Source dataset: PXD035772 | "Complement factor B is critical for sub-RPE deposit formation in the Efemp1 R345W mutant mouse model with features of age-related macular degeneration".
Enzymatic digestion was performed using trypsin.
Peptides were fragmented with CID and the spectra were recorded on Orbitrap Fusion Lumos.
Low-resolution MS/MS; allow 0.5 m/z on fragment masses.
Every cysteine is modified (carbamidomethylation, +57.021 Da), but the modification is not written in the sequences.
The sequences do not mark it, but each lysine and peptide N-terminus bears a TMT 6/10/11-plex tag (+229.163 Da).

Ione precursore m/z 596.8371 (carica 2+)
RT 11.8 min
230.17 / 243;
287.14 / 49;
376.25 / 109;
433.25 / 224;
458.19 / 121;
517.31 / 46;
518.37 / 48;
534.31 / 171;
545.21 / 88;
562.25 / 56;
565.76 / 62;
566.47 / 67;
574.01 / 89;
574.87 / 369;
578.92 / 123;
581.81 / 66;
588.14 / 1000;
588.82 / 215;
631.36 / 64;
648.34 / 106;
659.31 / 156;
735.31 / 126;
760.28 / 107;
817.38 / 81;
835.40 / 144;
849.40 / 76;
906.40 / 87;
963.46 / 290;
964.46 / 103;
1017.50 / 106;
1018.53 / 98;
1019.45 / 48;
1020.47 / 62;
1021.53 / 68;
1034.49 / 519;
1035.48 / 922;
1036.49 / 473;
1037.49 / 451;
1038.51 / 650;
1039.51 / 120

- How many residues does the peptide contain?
  8 amino acid residues.

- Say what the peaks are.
  376.25,y1
433.25,y2
534.31,y3
648.34,y4
735.31,y5
849.40,y6
906.40,y7
287.14,b1
458.19,b3
545.21,b4
659.31,b5
760.28,b6
817.38,b7
588.14,precursor-H2O²⁺
588.82,precursor-NH3²⁺

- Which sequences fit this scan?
  GGNSNTGK
Confidence: high
Alternative assignments: n/a

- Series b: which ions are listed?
  b1, b3, b4, b5, b6 and b7.

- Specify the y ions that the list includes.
  y1, y2, y3, y4, y5, y6 and y7.